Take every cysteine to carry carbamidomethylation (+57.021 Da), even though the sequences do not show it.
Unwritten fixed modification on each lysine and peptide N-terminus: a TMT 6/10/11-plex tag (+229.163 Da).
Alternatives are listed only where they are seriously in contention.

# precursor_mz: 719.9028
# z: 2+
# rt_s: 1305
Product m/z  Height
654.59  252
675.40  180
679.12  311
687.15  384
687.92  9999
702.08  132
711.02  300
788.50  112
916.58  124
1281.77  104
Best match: TSQEIQM(ox)K
Probability correct: 45%
Alternative assignments: TSQELQM(ox)K (45%)
The I/L forms fit the peaks equally well.
Peak assignments (first sequence): 675.40 b4 | 788.50 b5 | 916.58 b6 | 711.02 precursor-H2O++

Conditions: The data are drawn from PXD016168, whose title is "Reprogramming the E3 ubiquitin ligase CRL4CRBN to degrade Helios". The origin of the sample is Homo sapiens. Proteins were proteolysed with trypsin. Tandem mass spectra were obtained on Orbitrap Fusion Lumos by means of CID fragmentation. MS2 resolution: low (0.5 m/z tolerance).